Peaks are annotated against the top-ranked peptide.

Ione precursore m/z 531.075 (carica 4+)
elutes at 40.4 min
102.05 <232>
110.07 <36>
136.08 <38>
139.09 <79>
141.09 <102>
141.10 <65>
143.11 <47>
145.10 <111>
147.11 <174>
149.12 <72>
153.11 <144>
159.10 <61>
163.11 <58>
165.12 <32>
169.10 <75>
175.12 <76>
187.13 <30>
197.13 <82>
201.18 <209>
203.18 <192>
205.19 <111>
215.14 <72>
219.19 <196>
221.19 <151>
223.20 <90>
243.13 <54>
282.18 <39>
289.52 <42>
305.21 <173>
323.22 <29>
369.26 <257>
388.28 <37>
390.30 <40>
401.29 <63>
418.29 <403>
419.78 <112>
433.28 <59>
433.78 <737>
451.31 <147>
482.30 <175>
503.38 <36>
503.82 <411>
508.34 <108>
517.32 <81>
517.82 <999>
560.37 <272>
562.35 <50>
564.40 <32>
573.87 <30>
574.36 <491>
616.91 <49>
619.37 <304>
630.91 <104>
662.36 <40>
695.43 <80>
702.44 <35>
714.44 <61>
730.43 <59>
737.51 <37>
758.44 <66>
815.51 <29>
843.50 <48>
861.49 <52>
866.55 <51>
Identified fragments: 451.31: y1; 508.34: y2; 619.37: y3; 861.49: y5; 737.51: b1; 369.26: b1 2+; 866.55: b2; 433.78: b2 2+; 482.30: b3 2+; 517.82: b4 2+; 574.36: b5 2+; 630.91: b6 2+; 695.43: b7 2+; 714.44: y4-H2O; 169.10: internal PA; 243.13: internal LE; 282.18: internal PAL; 102.05: imm. E; 305.21: whole tag
Peptide matches:
1. (+304.21)-K(+304.21)EPALLELE(-18.01)GK(+304.21) (90%)
PTMs: an iTRAQ 8-plex tag on the N-terminus, an iTRAQ 8-plex tag on K1, dehydration on E9 and an iTRAQ 8-plex tag on K11
Calculated mass: 2120.2973 Da
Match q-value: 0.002
Neutral mass: 2120.271 Da

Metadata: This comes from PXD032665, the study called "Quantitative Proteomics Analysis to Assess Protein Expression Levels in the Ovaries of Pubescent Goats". Sample origin: Capra hircus. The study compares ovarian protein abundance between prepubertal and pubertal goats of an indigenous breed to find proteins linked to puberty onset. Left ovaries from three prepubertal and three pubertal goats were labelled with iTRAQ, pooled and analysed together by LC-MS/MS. Conditions of this sample: strain: Anhui white goat; material: ovary; itraq mix: prepubertal and pubertal ovaries. Enzymatic digestion was performed using trypsin. The mass spectrometer used for acquisition was Q Exactive HF.